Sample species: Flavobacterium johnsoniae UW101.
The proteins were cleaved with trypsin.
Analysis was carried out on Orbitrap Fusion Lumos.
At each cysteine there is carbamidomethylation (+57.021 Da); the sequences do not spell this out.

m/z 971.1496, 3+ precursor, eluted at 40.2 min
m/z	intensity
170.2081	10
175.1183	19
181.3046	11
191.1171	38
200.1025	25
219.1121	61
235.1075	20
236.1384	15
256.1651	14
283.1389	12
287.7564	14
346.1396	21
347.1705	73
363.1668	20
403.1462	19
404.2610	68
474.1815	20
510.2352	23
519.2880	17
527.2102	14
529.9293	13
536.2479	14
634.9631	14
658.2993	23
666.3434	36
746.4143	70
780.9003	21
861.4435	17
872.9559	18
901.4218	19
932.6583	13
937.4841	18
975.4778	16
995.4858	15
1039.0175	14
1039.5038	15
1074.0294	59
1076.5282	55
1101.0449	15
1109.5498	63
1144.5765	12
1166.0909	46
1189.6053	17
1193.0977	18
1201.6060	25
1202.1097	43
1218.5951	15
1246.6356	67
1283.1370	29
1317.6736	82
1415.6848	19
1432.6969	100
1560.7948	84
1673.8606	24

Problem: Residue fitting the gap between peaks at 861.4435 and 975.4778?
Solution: The spacing of 114.0343 matches asparagine (N), whose residue mass is 114.0429.

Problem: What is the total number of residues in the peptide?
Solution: 27 residues in total.

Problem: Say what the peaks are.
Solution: {"y1": 175.1183, "a2": 191.1171, "int(AQ)": 200.1025, "b2": 219.1121, "int(YA)": 235.1075, "int(AIA)": 256.1651, "b3": 347.1705, "int(AQY)": 363.1668, "int(ASDE)": 403.1462, "y3": 404.2610, "b4": 510.2352, "y4": 519.2880, "y6": 746.4143, "y14(2+)": 780.9003, "y7": 861.4435, "y16(2+)": 872.9559, "y17(2+)": 937.4841, "y8": 975.4778, "y20(2+)": 1074.0294, "y9": 1076.5282, "y21-NH3(2+)": 1101.0449, "y21(2+)": 1109.5498, "y22(2+)": 1166.0909, "y10": 1189.6053, "y23-NH3(2+)": 1193.0977, "y23(2+)": 1201.6060, "y23(2+)+i": 1202.1097, "y11": 1246.6356, "y24(2+)": 1283.1370, "y12": 1317.6736, "y13-NH3": 1415.6848, "y13": 1432.6969, "y14": 1560.7948}

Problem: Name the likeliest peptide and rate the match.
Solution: FAQYAIAASDEAIKDAGLTNDNIDKTR 99%

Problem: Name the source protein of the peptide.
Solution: 3-oxoacyl-[acyl-carrier-protein] synthase 2 (Fjoh_1138, A5FKU8), residues 87 to 113.

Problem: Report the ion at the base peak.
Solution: The signal at m/z 1432.6969 corresponds to y13, namely the last 13 residues (DAGLTNDNIDKTR), charge 1+.

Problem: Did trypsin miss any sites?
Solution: The missed-cleavage count is 2, with no cut after K14 and K25.

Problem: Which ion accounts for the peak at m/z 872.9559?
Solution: The peak at m/z 872.9559 is y16(2+): the last 16 residues (AIKDAGLTNDNIDKTR), charge 2+.